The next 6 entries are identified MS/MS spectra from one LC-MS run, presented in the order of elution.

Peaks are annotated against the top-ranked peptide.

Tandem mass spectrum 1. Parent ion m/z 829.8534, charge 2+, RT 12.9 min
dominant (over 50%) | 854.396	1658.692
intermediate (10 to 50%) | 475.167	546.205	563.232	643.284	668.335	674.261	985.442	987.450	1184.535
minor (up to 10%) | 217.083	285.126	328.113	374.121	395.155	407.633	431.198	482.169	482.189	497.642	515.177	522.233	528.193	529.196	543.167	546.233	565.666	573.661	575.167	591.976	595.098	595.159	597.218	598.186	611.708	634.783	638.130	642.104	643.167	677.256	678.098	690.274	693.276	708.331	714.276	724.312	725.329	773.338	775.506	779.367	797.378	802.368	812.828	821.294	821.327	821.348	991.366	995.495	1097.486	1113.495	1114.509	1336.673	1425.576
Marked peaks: y6 = 668.335, y7 +E = 797.378, y8 +G = 854.396, y9 +M = 985.442, y10 +Q = 1113.495, y11 +A = 1184.535, b3 +DEE = 374.121, b4 +T = 475.167, b5 +A = 546.205, b6 +Q = 674.261, b9 +MGE = 991.366, b13 = 1425.576, y7-H2O = 779.367, y12-NH3(2+) = 634.783, b5-H2O = 528.193, a2 = 217.083, p-NH3(2+) = 821.348, p = 1658.692, int PAEHS = 522.233
Match: DEETAQMGEPAEHSK - 99%
Elemental formula: C66H103N19O29S | Precursor neutral mass: 1657.692 Da

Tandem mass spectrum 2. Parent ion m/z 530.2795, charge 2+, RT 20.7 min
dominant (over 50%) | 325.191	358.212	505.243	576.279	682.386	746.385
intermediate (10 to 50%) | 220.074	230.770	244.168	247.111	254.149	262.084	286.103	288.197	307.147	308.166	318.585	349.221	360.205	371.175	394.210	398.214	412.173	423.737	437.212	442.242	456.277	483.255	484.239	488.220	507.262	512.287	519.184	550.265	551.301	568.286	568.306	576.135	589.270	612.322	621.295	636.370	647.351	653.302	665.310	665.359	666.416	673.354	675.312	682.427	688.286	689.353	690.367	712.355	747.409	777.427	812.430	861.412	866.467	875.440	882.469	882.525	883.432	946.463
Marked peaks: y2 +PK = 244.168, y3 +N = 358.212, y4 +M[Oxidation] = 505.243, y5 +A = 576.279, y6 +L = 689.353, y7 +G = 746.385, y8 +E = 875.440, y9 +A = 946.463, y4-NH3 = 488.220, y7-CH4SO = 682.386, y9-CH4SO = 882.469
Match: LAEGLAM[Oxidation]NPK - 99%
Elemental formula: C45H78N12O15S | Precursor neutral mass: 1058.544 Da

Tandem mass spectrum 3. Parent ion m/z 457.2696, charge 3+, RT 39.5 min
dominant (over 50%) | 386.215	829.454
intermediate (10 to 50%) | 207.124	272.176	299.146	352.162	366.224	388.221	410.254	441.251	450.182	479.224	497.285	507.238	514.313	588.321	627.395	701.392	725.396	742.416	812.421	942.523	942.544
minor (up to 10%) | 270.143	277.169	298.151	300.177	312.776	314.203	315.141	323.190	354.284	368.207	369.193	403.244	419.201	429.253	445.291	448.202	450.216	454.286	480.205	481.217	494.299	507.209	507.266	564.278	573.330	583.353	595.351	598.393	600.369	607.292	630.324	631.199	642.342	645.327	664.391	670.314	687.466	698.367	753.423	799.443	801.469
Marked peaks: y3 +PNR = 386.215, y4 +K = 514.313, y5 +L = 627.395, y5(2+) = 314.203, y6 +D = 742.416, y7 +S = 829.454, y8 +I = 942.544, y3-H2O = 368.207, y3-NH3 = 369.193, y4-NH3 = 497.285, y7-NH3 = 812.421, b3-H2O = 410.254, b6-H2O = 725.396
Match: KLWISDLKPNR - 99%
Elemental formula: C63H104N18O16 | Precursor neutral mass: 1368.787 Da

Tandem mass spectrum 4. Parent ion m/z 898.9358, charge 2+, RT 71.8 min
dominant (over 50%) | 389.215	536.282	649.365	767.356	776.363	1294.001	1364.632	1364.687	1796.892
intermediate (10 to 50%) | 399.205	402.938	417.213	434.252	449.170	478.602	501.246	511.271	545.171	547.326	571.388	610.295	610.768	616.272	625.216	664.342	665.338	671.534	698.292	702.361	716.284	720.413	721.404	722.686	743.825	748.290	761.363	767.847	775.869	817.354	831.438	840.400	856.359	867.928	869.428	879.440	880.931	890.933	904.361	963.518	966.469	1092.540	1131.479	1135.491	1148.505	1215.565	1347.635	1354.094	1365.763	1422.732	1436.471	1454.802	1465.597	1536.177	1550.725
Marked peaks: y4 = 389.215, y5 +F = 536.282, y6 +I = 649.365, y7 +A = 720.413, y13 = 1364.632, y14 +W = 1550.725, y14(2+) = 775.869, b10 = 1148.505, y8-NH3 = 831.438, y13-NH3 = 1347.635, y14-NH3(2+) = 767.356, y15-H2O(2+) = 840.400, b7-H2O = 817.354, b10-NH3 = 1131.479
Match: VFWTDGENQAIFGANK - 90%
Elemental formula: C82H117N21O25 | Precursor neutral mass: 1795.857 Da

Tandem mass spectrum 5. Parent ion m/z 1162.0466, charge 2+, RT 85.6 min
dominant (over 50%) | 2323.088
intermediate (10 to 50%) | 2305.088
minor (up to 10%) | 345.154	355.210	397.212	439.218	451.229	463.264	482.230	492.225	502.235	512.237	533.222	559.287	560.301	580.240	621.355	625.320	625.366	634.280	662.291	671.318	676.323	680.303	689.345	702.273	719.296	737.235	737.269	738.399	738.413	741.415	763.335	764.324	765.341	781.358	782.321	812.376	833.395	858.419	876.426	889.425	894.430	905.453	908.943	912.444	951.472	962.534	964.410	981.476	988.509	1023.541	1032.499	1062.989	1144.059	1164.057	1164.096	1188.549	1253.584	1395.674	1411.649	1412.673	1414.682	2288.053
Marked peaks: y3 +YSK = 397.212, y4 +D = 512.237, y5 +L = 625.320, y6 +L = 738.399, y9 +GDI = 1023.541, y11 +DD = 1253.584, y13 +GT = 1411.649, b8 = 912.444, b3-H2O = 345.154, b4-H2O = 492.225, b5-NH3 = 580.240, b6-H2O = 680.303, b7-H2O = 781.358, b7-NH3 = 782.321, b8-H2O = 894.430, b9-H2O = 951.472, p = 2323.088
Match: FNTFSTTLGTDDGDILLDYSK - 90%
Elemental formula: C103H155N23O38 | Precursor neutral mass: 2322.079 Da

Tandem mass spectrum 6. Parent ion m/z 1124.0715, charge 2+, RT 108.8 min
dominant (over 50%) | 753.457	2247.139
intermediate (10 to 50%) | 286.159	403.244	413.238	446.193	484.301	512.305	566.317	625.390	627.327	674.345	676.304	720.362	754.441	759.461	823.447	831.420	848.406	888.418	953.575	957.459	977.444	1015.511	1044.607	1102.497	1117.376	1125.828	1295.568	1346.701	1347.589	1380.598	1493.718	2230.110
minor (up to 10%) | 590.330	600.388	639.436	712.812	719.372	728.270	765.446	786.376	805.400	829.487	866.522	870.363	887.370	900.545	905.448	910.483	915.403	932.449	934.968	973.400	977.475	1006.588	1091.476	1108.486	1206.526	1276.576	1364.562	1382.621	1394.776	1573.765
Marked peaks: y6 = 590.330, y7 +E = 719.372, y8 +E = 848.406, y9 +E = 977.444, y10 +M = 1108.486, y13 +SAN = 1380.598, y14 +L = 1493.718, b4 = 413.238, b5 +V = 512.305, b6 +L = 625.390, b7 +Q = 753.457, b8 +L = 866.522, b9 +S = 953.575, y10-NH3 = 1091.476, b10-H2O = 1006.588
Match: ALLDVLQLSANMEEEGTGISR isolated at M+1 - 90%
Elemental formula: C94H160N26O35S | Precursor neutral mass: 2246.128 Da (M+1 peak)

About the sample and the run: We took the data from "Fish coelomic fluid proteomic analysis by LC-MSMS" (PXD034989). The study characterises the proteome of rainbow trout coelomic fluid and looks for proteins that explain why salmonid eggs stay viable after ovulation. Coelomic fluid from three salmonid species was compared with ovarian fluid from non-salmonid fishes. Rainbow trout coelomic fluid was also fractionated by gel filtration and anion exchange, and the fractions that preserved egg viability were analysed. Peptides were generated by digestion with trypsin. Which instrument? timsTOF Pro.